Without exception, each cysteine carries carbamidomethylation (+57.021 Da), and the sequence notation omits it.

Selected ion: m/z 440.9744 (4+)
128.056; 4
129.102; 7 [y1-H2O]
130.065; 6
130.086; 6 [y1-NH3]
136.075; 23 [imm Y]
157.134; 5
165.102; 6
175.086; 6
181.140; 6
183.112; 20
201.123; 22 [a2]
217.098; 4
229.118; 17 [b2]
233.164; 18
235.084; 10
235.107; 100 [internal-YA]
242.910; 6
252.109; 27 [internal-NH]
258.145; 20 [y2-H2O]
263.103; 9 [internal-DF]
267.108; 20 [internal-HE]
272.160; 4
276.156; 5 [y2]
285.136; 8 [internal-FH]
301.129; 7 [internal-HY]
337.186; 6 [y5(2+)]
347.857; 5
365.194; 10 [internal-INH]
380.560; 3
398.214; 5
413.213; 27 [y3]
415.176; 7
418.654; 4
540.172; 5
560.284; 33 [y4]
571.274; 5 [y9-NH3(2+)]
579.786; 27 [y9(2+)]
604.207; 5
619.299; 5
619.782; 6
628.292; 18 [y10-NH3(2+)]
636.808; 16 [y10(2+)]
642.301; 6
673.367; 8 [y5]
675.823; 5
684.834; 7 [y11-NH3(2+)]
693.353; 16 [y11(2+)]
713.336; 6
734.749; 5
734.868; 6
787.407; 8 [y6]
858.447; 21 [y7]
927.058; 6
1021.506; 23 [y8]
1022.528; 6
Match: LDFINHYANLFHEK
Estimated confidence: confident, 99%
PTMs: none | Molecular formula: C83H117N21O22 | Monoisotopic mass: 1759.8682 Da | Error: +0.2 ppm | Backbone bonds with an ion: 11 of 13 | Protein match: Cytoplasmic dynein 1 heavy chain 1 (DYNC1H1, Q14204) | Position in protein: 3177-3190 | Protein's organism: Homo sapiens

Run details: Organism(s): Homo sapiens. The sample: run type: fraction series; material: primary fibroblasts, quiescent; genotype: mixed 1:1: Atg5 knockout and wild type with vector; method: SILAC 13C6 Arg/Lys heavy (wild type) vs light (Atg5-/-), high-pH fractionation, Q Exactive; silac mix: heavy wild type plus vector, light Atg5-/-; fraction: fraction 6. Fragmentation type: HCD.